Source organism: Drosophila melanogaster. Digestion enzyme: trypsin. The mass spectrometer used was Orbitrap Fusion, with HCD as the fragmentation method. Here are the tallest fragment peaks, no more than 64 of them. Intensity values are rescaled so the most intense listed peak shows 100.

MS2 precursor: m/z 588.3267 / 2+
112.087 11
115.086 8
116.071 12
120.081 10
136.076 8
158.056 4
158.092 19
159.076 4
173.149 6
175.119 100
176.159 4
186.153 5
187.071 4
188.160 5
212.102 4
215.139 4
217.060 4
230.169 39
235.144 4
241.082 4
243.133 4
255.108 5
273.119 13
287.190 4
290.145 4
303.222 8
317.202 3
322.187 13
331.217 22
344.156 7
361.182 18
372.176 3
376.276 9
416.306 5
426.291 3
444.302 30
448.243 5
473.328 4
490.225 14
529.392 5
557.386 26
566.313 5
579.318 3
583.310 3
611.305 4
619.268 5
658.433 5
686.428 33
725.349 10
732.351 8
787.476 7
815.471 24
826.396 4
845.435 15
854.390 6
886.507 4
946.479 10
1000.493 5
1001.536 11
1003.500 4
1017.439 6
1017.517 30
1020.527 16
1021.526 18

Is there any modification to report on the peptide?
Yes, as follows: a TMT 6/10/11-plex tag on the N-terminus and deamidation on Q5.

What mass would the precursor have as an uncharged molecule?
Applying (m/z − 1.00728) × 2 yields 1174.639 Da.

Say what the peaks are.
175.119 y1+
230.169 tag ion
686.428 b4+
444.302 b2+
557.386 b3+
815.471 b5+
331.217 b1+
158.092 y1-NH3+
361.182 y3+
845.435 y7+
490.225 y4+
273.119 y2-NH3+
112.087 imm R-NH3
1001.536 b7+
732.351 y6+
303.222 a1+
344.156 y3-NH3+
787.476 a5+
619.268 y5+
416.306 a2+
529.392 a3+
658.433 a4+
159.076 int(AD-CO)
215.139 int(LE-CO)
290.145 y2+
243.133 int(LE)
886.507 b6+
187.071 int(AD)
372.176 int(LEQ[Deamidated])
579.318 prec-H2O++
426.291 b2-H2O+

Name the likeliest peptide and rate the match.
[TMT6plex]-TLLEQ[Deamidated]ADR, probability 99%